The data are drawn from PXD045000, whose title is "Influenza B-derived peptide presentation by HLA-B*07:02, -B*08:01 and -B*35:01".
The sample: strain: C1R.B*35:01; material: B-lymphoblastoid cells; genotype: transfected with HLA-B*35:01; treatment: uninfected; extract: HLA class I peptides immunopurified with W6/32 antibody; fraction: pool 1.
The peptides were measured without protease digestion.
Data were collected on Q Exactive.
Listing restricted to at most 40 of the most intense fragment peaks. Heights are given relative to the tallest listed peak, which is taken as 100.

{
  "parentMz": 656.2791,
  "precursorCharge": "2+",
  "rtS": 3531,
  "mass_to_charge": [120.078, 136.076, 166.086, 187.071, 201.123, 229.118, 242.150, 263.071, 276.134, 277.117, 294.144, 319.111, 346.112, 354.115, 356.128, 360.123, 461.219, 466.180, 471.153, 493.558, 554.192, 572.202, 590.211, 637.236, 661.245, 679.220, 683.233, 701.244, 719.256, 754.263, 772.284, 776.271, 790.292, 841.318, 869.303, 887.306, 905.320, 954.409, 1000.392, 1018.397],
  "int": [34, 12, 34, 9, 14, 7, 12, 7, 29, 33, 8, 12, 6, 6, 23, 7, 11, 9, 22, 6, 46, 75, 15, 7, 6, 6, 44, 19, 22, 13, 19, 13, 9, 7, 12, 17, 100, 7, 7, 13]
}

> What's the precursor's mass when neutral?
From (m/z − 1.00728) × 2 we get 1310.544 Da.

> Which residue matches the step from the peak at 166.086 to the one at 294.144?
Observed difference: 128.058. Matching residue: glutamine (Q). Residue mass: 128.059.

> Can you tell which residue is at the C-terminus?
F, phenylalanine.

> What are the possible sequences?
EPM(ox)DTEADLQF, probability 0.99

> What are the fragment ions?
y1+ at 166.086; int. AD at 187.071; int. DL-CO at 201.123; int. DL at 229.118; int. LQ at 242.150; int. M(ox)D at 263.071; y2-H2O+ at 276.134; y2-NH3+ at 277.117; y2+ at 294.144; b3-H2O+ at 356.128; int. PM(ox)D at 360.123; b4-H2O+ at 471.153; b5-H2O+ at 572.202; b5+ at 590.211; int. PM(ox)DTEA at 661.245; b6-H2O+ at 701.244; b6+ at 719.256; b7-H2O+ at 772.284; b7+ at 790.292; b8-CH4SO+ at 841.318; b8-H2O+ at 887.306; b8+ at 905.320; b9-CH4SO+ at 954.409; b9-H2O+ at 1000.392; b9+ at 1018.397

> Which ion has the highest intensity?
The peak at m/z 905.320 comes from b8+, that is, the first 8 residues (EPMDTEAD), charge 1+.

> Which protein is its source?
26S proteasome non-ATPase regulatory subunit 3 (PSMD3, O43242), residues 137 to 147.